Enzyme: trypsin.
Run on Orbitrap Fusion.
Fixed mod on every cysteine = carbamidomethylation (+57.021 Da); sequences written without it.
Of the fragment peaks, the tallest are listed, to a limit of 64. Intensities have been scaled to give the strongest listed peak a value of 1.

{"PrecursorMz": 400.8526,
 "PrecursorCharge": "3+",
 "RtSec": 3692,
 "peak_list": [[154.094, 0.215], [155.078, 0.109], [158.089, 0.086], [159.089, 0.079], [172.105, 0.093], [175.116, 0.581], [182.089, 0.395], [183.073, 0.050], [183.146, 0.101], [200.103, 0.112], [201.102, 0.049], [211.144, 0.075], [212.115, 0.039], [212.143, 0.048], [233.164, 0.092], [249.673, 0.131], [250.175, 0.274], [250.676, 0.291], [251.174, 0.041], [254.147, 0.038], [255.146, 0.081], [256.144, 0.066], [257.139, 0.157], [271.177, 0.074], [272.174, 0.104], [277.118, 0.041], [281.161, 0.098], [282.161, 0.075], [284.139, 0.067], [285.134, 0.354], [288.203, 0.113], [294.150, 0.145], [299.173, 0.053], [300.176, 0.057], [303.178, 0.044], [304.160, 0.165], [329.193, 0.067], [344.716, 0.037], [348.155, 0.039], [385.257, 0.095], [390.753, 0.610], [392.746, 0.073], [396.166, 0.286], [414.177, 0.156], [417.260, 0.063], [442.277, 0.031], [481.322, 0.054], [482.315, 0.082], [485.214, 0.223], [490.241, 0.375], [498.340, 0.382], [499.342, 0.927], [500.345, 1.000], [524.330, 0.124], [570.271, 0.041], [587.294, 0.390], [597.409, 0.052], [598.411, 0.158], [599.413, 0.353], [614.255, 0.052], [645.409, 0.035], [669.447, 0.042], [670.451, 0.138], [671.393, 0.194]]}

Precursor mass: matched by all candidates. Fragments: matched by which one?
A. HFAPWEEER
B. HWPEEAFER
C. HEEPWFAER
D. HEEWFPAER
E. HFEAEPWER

E. Tally of matched b and y ions: 3 for A, 2 for B, 2 for C, 2 for D and 8 for E.

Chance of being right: 0.99
Peaks accounted for: 159.089 W immonium, 257.139 a(2), 285.134 b(2), 294.150 y(4)^2+, 304.160 y(2), 348.155 internal FEA, 396.166 b(3)-H2O, 414.177 b(3), 485.214 b(4), 490.241 y(3), 570.271 y(4)-NH3, 587.294 y(4), 614.255 b(5)